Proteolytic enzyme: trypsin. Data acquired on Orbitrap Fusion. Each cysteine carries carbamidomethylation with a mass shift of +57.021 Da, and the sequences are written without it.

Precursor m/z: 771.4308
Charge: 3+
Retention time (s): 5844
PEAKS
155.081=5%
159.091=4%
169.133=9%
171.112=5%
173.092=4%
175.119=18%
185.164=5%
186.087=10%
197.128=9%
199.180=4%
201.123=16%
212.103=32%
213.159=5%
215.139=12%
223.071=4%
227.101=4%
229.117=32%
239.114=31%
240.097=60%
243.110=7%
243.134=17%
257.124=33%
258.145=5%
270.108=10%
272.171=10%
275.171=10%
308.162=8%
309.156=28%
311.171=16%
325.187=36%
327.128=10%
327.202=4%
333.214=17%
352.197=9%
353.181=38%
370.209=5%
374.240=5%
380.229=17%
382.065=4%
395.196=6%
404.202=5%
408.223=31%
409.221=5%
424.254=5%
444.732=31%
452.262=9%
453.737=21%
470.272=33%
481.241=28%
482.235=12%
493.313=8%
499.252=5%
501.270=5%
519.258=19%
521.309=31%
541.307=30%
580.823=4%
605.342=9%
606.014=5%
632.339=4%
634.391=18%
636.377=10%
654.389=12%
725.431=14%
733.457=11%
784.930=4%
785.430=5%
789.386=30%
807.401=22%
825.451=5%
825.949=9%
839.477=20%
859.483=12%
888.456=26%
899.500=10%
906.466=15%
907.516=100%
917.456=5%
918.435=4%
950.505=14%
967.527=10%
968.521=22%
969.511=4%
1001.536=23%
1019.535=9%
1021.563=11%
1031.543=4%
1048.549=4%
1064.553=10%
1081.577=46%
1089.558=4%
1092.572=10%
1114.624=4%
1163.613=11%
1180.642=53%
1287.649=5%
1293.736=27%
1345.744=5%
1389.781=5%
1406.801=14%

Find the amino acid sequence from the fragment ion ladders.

Charge 3+ and m/z 771.4308 put the neutral mass of the precursor at 2311.271 Da.

y series, read from the C-terminus, starting from water plus a proton (19.018):
y? 333.214: +314.196 = a stretch of undetermined residues
y? 470.272: +137.058 = H
y? 541.307: +71.035 = A
y? 654.389: +113.082 = L/I
y? 725.431: +71.042 = A
y? 839.477: +114.046 = N
y? 967.527: +128.050 = Q
y? 1081.577: +114.050 = N
y? 1180.642: +99.065 = V
y? 1293.736: +113.094 = L/I
y? 1406.801: +113.065 = L/I
Subtract the last y ion from the whole peptide (MH+): 905.48 = a stretch of undetermined residues

In the b series, reading runs from the N-terminus and begins at a proton (1.007):
b2 257.124: +256.117 = possibly Q + Q
b3 370.209: +113.085 = L/I
b4 499.252: +129.043 = E
b? 807.401: +308.149 = a stretch of undetermined residues
b? 906.466: +99.065 = V
b? 1019.535: +113.069 = L/I
b? 1345.744: +326.209 = a stretch of undetermined residues

These steps get as far as [256.117]LE[308.149]VLLVNQNALAH[314.196], leaving the gaps open. Leu and Ile weigh the same, so both are written L.

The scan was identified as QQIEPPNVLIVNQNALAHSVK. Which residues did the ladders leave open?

256.117 Da is QQ, whose residues add up to 256.117.
308.149 Da is PPN, whose residues add up to 308.148.
314.196 Da is SVK, whose residues add up to 314.195.
The peptide's calculated mass is 2311.265 Da.

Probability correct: 99%
Peak identities: 185.164 internal VL-CO, 186.087 internal NA, 212.103 internal PN, 213.159 internal VL, 215.139 internal IE-CO, 227.101 internal EP, 239.114 b2-H2O, 240.097 b2-NH3, 243.110 internal NQ, 243.134 internal IE, 257.124 b2, 309.156 internal PPN, 311.171 internal PNV, 327.202 internal NVL, 333.214 y3, 352.197 b3-H2O, 353.181 b3-NH3, 370.209 b3, 408.223 internal PPNV, 409.221 internal LAHS, 424.254 internal PNVL, 452.262 y4-H2O, 470.272 y4, 481.241 b4-H2O, 499.252 b4, 521.309 internal PPNVL, 541.307 y5, 634.391 internal PPNVLI, 636.377 y6-H2O, 654.389 y6, 725.431 y7, 789.386 b7-H2O, 807.401 b7, 839.477 y8, 888.456 b8-H2O, 906.466 b8, 907.516 y17++, 950.505 y9-NH3, 967.527 y9, 1001.536 b9-H2O, 1019.535 b9, 1064.553 y10-NH3, 1081.577 y10, 1114.624 b10-H2O, 1163.613 y11-NH3, 1180.642 y11, 1293.736 y12, 1345.744 b12, 1389.781 y13-NH3, 1406.801 y13